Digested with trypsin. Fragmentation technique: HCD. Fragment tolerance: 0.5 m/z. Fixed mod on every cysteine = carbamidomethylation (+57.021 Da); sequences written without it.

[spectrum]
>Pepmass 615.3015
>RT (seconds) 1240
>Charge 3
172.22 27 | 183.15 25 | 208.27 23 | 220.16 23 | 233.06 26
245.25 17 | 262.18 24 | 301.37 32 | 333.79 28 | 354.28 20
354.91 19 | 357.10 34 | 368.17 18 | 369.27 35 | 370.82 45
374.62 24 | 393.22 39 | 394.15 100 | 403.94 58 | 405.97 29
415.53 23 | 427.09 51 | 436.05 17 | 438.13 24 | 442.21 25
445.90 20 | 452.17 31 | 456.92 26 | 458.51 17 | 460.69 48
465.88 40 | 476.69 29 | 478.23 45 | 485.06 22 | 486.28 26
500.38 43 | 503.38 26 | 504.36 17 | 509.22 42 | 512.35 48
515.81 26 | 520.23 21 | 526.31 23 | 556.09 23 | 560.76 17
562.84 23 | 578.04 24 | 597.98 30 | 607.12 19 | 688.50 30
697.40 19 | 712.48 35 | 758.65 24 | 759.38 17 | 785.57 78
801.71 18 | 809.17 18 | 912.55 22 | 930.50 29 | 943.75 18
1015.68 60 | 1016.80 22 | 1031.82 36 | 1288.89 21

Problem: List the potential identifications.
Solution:
* VRADTQSATEPQGEQAR - 99%

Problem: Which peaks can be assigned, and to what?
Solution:
mz,ion
503.38,y4
688.50,y6
785.57,y7
1015.68,y9
759.38,y14²⁺
442.21,b4
758.65,b7
415.53,b8²⁺
930.50,b9
465.88,b9²⁺
486.28,y4-NH3
526.31,b5-NH3
912.55,b9-H2O
456.92,b9-H2O²⁺
1016.80,y9 13C

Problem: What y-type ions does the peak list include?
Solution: y4, y6, y7, y9 and y14.

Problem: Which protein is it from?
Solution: Lon protease (lon, Q9RSZ5), residues 105 to 121.